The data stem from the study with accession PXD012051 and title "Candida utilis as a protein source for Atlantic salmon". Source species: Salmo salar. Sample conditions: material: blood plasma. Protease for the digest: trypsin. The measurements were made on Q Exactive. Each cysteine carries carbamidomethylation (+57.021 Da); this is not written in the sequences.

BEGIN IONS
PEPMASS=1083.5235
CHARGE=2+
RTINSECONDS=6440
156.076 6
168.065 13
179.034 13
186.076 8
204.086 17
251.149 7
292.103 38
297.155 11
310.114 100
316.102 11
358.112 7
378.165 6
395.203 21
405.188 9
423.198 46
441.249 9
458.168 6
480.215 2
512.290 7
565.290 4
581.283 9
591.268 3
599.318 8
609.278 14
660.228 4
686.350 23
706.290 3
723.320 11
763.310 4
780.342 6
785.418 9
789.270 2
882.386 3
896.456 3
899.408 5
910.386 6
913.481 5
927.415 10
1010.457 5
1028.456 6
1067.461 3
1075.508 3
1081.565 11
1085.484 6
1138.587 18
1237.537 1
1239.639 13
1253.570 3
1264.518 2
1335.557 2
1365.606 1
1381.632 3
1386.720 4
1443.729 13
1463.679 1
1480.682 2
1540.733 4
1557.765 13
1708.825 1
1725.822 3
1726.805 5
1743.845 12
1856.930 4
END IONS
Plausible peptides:
1) GDHLWNGFTGPAQVSSAFFK (99%)
Modifications: none; Mass error: -0.3 ppm; Intensity explained: 79%; Source protein: Hemopexin (hpxb, A0A1S3MVQ2); Position in protein: 69-88; Organism: Salmo salar; Residues the ladder does not order: G1-H3, P11-A12, F18-K20
Marked peaks: 441.249 y3 | 512.290 y4 | 599.318 y5 | 686.350 y6 | 785.418 y7 | 913.481 y8 | 1081.565 y10 | 1138.587 y11 | 1239.639 y12 | 1443.729 y14 | 1557.765 y15 | 1743.845 y16 | 1856.930 y17 | 310.114 b3 | 423.198 b4 | 609.278 b5 | 723.320 b6 | 780.342 b7 | 927.415 b8 | 1028.456 b9 | 1085.484 b10 | 1253.570 b12 | 1381.632 b13 | 1480.682 b14 | 896.456 y8-NH3 | 1540.733 y15-NH3 | 1726.805 y16-NH3 | 292.103 b3-H2O | 405.188 b4-H2O | 591.268 b5-H2O | 706.290 b6-NH3 | 763.310 b7-NH3 | 910.386 b8-NH3 | 1067.461 b10-H2O | 1463.679 b14-NH3 | 395.203 a4 | 581.283 a5 | 251.149 int. HL | 297.155 int. PAQ